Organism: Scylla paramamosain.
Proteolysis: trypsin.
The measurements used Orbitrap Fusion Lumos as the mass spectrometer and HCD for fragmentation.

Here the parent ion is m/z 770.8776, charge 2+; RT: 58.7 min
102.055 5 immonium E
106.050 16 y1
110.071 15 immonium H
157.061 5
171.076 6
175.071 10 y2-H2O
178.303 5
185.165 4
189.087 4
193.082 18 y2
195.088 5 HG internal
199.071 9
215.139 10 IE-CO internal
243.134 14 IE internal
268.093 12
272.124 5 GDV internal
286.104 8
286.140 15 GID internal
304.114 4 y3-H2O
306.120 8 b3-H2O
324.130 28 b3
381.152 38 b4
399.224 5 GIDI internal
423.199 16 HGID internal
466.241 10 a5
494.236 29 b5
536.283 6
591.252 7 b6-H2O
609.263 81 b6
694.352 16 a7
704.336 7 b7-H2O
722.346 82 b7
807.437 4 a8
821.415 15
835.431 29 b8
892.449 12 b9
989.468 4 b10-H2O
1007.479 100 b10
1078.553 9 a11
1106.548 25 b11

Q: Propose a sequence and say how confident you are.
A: DAHGIDILGDVIESS (confidence 99%)

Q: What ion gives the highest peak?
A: That's b10 at m/z 1007.479, in other words the first 10 residues (DAHGIDILGD), charge 1+.

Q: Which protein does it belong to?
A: Hemocyanin subunit 1 (A0A0U1ZVT9), residues 340 to 354; it is shared, with other genes numbering 1.

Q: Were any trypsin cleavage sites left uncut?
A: Zero missed sites.